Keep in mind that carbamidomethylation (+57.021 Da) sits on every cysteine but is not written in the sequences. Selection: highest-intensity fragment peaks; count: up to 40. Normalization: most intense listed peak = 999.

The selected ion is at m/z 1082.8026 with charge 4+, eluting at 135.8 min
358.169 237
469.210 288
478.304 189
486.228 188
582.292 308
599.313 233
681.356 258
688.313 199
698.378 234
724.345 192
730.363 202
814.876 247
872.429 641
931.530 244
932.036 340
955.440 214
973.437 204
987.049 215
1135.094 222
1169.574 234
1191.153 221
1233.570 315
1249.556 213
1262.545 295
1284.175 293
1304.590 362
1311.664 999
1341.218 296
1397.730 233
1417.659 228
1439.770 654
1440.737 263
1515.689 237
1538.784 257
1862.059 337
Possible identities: {"QTGAQIVCDFEGQTLLDALDYQPLLVKPNNHELEAIFK": "very likely"}
PTMs: only the fixed ones | Elemental formula: C194H303N49O61S | Calculated monoisotopic mass: 4327.1835 Da | Matched intensity: 57% | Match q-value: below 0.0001 | Observed mass: 4327.181 Da | Residues whose order the peaks leave open: Q1-A4, C8-D9, F10-E11, G12-L16, D17-A18, L19-Q22, P23-V26, P28-E34, A35-K38
What each peak is: 478.304: y4 | 1311.664: y11 | 1439.770: y12 | 1862.059: y16 | 931.530: y16^2+ | 1191.153: y20^2+ | 1284.175: y22^2+ | 358.169: b4 | 486.228: b5 | 599.313: b6 | 698.378: b7 | 973.437: b9 | 1249.556: b11 | 987.049: y17-NH3^2+ | 469.210: b5-NH3 | 582.292: b6-NH3 | 681.356: b7-NH3 | 955.440: b9-H2O | 932.036: y16^2+ 13C

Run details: Derived from Streptococcus mutans serotype C. The sample: material: cytoplasmic membrane; medium: Terleckyj defined medium; genotype: sfp deletion. Protein cleavage by trypsin. Measured on Q Exactive HF.